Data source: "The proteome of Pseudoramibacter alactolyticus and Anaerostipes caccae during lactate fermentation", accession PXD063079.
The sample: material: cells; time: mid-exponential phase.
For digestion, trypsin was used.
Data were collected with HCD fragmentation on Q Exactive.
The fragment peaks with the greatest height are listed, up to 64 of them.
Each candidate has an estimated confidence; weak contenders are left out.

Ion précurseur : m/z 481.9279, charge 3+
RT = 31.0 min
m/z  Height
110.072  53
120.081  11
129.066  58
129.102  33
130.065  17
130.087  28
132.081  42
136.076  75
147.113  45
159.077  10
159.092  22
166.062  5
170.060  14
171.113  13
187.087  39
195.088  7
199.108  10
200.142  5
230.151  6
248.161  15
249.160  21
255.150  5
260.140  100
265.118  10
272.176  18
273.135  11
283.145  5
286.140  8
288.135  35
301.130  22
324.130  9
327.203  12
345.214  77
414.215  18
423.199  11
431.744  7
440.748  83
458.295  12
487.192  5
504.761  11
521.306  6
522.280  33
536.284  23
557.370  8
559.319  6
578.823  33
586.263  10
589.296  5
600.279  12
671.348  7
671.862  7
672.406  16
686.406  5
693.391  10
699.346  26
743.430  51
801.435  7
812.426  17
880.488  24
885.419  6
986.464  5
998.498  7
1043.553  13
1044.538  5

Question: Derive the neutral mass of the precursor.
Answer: It comes to 1442.762 Da, via (m/z − 1.00728) × 3.

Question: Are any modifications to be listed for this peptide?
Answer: No, nothing to report.

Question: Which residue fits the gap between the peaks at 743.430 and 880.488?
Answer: A difference of 137.058 is observed; it matches histidine (H), residue mass 137.059.

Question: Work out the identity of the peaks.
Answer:
147.113,y_1 +K
248.161,y_2 +T
345.214,y_3 +P
458.295,y_4 +L
557.370,y_5 +V
686.406,y_6 +E
743.430,y_7 +G
880.488,y_8 +H
440.748,y_8(2+)
1043.553,y_9 +Y
522.280,y_9(2+)
578.823,y_10(2+) +I
671.862,y_11(2+) +W
288.135,b_2 +TW
129.102,y_1-H2O
130.087,y_1-NH3
230.151,y_2-H2O
327.203,y_3-H2O
431.744,y_8-H2O(2+)
260.140,a_2
171.113,internal PT-CO
195.088,internal HG
199.108,internal PT
273.135,internal YH-CO
286.140,internal GEV
301.130,internal YH
324.130,internal HGE
414.215,internal IYH
423.199,internal HGEV
487.192,internal YHGE
110.072,Imm-H
136.076,Imm-Y
159.092,Imm-W

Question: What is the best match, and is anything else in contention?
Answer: TWIYHGEVLPTK, probability 99%

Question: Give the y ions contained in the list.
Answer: y1, y2, y3, y4, y5, y6, y7, y8, y9, y10 and y11.

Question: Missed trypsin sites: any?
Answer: None.

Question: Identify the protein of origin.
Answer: Small ribosomal subunit protein uS3 (rpsC, B0MGU3, Anaerostipes caccae), residues 199 to 210.